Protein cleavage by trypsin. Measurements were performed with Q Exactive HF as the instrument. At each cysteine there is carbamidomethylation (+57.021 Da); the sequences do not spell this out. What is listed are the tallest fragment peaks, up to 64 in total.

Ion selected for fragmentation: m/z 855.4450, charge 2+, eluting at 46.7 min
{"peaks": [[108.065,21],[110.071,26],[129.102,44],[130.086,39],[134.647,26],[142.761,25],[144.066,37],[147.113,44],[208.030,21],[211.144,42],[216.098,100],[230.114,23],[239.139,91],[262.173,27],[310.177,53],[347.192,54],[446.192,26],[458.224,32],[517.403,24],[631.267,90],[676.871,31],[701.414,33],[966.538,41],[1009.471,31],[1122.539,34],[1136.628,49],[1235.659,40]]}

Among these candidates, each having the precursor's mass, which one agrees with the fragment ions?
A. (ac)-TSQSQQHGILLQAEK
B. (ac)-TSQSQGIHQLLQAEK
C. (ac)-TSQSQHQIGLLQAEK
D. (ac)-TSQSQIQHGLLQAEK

B

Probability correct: 99%
Identified fragments:
- y1, 147.113
- y3, 347.192
- y6, 701.414
- y8, 966.538
- y10, 1136.628
- b1, 144.066
- b4, 446.192
- b6, 631.267
- b9, 1009.471
- b10, 1122.539
- b11, 1235.659
- y1-18, 129.102
- y1-17, 130.086
- y4-17, 458.224
- internal-SQ, 216.098
- Imm-H, 110.071